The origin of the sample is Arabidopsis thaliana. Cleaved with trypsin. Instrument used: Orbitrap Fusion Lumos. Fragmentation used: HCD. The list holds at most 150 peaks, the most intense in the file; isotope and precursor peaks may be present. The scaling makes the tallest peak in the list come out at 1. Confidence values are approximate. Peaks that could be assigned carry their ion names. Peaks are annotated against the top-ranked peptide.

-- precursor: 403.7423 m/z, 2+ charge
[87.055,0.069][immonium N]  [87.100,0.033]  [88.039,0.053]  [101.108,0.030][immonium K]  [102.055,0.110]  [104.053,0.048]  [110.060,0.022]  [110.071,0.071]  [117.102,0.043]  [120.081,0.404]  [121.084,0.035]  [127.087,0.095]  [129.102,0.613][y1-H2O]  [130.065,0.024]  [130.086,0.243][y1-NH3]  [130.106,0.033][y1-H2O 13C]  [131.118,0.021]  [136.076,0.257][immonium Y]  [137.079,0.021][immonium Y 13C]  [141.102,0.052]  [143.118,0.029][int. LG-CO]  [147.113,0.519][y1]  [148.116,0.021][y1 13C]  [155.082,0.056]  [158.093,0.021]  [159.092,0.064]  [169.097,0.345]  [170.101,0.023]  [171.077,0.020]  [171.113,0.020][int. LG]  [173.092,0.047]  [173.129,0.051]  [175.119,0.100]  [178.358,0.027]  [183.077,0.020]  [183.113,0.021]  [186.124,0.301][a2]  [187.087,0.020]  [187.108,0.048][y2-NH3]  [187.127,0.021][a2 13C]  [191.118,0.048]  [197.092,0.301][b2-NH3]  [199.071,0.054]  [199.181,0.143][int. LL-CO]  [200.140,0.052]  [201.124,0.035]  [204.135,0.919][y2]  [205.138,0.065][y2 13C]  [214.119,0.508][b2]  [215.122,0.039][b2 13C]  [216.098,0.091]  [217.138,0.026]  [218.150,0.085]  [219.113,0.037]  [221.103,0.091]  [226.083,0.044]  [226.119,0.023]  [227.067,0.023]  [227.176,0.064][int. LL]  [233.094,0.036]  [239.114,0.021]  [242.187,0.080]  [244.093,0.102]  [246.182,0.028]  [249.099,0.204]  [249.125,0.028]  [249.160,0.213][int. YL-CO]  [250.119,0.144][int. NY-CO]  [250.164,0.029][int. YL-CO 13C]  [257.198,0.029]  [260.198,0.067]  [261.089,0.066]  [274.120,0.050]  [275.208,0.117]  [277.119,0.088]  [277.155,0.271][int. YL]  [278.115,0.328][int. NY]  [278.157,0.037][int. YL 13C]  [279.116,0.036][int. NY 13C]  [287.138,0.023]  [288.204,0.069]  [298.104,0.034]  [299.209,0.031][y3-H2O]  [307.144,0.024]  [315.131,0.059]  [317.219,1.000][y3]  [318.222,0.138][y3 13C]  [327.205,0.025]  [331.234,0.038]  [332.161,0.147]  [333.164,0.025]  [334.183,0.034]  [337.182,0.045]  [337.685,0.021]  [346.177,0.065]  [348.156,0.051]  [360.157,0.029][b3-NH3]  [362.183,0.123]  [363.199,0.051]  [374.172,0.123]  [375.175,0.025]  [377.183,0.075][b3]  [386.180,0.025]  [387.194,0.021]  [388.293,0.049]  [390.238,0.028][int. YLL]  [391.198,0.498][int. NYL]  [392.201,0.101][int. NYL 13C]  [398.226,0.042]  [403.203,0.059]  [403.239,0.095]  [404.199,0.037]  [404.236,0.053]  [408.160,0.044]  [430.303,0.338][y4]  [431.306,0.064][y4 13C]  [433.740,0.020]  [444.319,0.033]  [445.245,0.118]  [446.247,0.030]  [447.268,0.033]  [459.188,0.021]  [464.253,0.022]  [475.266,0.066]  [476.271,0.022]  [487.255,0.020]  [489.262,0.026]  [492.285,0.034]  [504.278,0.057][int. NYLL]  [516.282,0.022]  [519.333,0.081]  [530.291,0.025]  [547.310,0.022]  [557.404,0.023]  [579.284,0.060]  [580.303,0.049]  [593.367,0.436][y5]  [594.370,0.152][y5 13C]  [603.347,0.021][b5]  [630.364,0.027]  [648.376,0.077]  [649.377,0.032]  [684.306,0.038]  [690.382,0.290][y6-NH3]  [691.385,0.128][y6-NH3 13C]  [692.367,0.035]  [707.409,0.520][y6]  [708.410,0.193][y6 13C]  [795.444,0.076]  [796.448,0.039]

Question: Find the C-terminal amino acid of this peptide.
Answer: Lysine (K)

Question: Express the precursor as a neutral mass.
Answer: That works out to 805.470 Da: (m/z − 1.00728) × 2.

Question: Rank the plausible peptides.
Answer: VNYLLGK
P(correct): 99%

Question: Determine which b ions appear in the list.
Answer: b2, b3 and b5.

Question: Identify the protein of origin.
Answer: Oxygen-evolving enhancer protein 2-1, chloroplastic (PSBP1, Q42029), residues 161 to 167; number of other genes with the same peptide: 11.

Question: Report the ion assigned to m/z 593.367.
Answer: mz=593.367; ion=y5; description=the last 5 residues (YLLGK), charge 1+